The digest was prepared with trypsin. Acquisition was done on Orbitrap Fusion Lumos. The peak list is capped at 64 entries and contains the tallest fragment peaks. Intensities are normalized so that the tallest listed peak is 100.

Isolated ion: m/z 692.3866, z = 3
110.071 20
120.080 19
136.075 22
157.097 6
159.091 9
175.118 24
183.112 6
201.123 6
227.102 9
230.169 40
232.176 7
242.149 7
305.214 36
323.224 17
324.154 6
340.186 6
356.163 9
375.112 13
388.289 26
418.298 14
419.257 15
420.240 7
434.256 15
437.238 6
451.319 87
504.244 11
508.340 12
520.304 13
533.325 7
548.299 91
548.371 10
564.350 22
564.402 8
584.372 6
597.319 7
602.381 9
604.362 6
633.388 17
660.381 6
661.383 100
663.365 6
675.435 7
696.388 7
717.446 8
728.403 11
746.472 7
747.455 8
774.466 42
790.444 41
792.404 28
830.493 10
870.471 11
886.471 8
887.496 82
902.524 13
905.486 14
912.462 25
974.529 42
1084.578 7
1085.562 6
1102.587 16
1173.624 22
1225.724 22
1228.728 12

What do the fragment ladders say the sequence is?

Charge 3+ and m/z 692.3866 put the neutral mass of the precursor at 2074.138 Da.

y ladder (C-terminus first), start = water + proton (19.018):
y1 175.118: +156.100 = R
y ion 564.350: +389.232 = unidentified residues
y ion 790.444: +226.094 = a gap that may be E + P (this step gives no order)
y ion 887.496: +97.052 = P
y ion 974.529: +87.033 = S
y ion 1102.587: +128.058 = Q
y ion 1173.624: +71.037 = A
Whole peptide (MH+) minus the last y ion: 901.52 = unidentified residues

b series, reading in from the N-terminus, initial value a proton (1.007):
b1 419.257: +418.250 = N with the terminal +304.21
b2 548.299: +129.042 = E
b3 661.383: +113.084 = L/I
b4 774.466: +113.083 = L/I
b5 902.524: +128.058 = Q

Putting the steps together: (+304.21)-NELLQAQSP<226.094><389.232>R. This is not a full sequence. Leu and Ile weigh the same, so both are written L.

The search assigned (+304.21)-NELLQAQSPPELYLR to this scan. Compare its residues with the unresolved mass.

Gap 226.094 -> PE (226.095)
Gap 389.232 -> LYL (389.231)
Its calculated mass is 2074.138 Da, and the precursor gives 2074.138.

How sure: high, 99%
What each peak is:
136.075,Imm-Y
175.118,y1+
227.102,internal PE
242.149,internal LQ
305.214,intact tag
324.154,internal PPE
340.186,internal PEL
419.257,b1+
437.238,internal PPEL
520.304,a2+
548.299,b2+
564.350,y4+
633.388,a3+
661.383,b3+
746.472,a4+
774.466,b4+
790.444,y6+
870.471,y7-NH3+
887.496,y7+
902.524,b5+
974.529,y8+
1085.562,y9-NH3+
1102.587,y9+
1173.624,y10+